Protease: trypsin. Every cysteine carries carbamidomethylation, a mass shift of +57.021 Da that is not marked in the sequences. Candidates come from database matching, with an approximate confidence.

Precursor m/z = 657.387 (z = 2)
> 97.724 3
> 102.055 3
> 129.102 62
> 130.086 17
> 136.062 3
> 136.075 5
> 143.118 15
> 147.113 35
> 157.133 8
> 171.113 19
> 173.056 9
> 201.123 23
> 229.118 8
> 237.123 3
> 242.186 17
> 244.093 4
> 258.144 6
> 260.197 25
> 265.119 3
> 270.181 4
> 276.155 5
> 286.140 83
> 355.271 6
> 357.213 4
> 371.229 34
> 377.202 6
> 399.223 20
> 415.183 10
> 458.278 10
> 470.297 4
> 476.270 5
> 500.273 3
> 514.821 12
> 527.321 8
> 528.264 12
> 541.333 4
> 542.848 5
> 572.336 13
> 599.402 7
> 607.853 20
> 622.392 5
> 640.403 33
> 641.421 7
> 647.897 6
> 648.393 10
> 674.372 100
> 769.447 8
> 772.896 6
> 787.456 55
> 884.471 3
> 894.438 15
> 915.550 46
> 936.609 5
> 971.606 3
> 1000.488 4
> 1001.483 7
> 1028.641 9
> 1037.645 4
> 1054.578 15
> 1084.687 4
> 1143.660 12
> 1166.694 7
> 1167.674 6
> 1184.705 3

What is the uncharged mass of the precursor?
Evaluating 2 × (m/z − 1.00728) gives 1312.759 Da.

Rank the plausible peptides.
VADIKIPTSEIK
Match confidence: 99%

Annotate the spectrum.
| m/z | ion |
|---|---|
| 147.113 | y1 |
| 260.197 | y2 |
| 476.270 | y4 |
| 674.372 | y6 |
| 787.456 | y7 |
| 915.550 | y8 |
| 458.278 | y8++ |
| 1028.641 | y9 |
| 514.821 | y9++ |
| 1143.660 | y10 |
| 572.336 | y10++ |
| 607.853 | y11++ |
| 171.113 | b2 |
| 286.140 | b3 |
| 399.223 | b4 |
| 527.321 | b5 |
| 640.403 | b6 |
| 1054.578 | b10 |
| 129.102 | y1-H2O |
| 130.086 | y1-NH3 |
| 242.186 | y2-H2O |
| 371.229 | y3-H2O |
| 769.447 | y7-H2O |
| 622.392 | b6-H2O |
| 143.118 | a2 |
| 258.144 | a3 |
| 201.123 | internal DI-CO |
| 229.118 | internal DI |
| 355.271 | internal IKI |
| 357.213 | internal DIK |
| 415.183 | internal PTSE |
| 470.297 | internal DIKI |
| 528.264 | internal PTSEI |
| 102.055 | Imm-E |